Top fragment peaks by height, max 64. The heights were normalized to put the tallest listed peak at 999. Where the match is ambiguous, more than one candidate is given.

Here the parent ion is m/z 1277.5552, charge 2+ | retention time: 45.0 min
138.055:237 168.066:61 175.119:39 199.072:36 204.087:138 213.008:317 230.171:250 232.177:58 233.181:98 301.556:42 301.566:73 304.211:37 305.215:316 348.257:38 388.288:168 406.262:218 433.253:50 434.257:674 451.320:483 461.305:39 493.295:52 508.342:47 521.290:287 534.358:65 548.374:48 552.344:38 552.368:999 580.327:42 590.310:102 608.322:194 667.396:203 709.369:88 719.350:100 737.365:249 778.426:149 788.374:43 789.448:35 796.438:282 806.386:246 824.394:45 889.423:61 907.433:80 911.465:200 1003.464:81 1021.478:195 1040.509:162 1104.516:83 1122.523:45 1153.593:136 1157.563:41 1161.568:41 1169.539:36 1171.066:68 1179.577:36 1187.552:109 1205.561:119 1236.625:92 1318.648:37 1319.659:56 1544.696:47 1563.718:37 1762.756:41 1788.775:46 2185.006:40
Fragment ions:
451.320 y1
552.368 y2
667.396 y3
796.438 y4
911.465 y5
1040.509 y6
1153.593 y7
434.257 b1
521.290 b2
608.322 b3
737.365 b4
824.394 b5
534.358 y2-H2O
778.426 y4-H2O
1236.625 y8-H3PO4
590.310 b3-H2O
719.350 b4-H2O
806.386 b5-H2O
907.433 b6-H3PO4
1021.478 b7-H3PO4
1122.523 b8-H3PO4
406.262 a1
493.295 a2
580.327 a3
709.369 a4
305.215 tag ion
Candidate: [TMTpro]-ESSEST[Phospho]NTT[Phospho]IEDEDTK[TMTpro] (moderate) / [TMTpro]-ESSESTNT[Phospho]T[Phospho]IEDEDTK[TMTpro] (very weak)
Protein: Calcium/calmodulin-dependent protein kinase type II subunit alpha (Camk2a, P11798) | Protein positions: 329-344 | Taxon: Mus musculus | Observed mass: 2553.096 Da

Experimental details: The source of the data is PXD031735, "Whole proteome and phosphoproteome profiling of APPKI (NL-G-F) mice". Sampled organism(s): Mus musculus. Sample conditions: material: brain. Proteolysis: trypsin. The peptide ions were fragmented by HCD; the mass spectrometer was Q Exactive HF.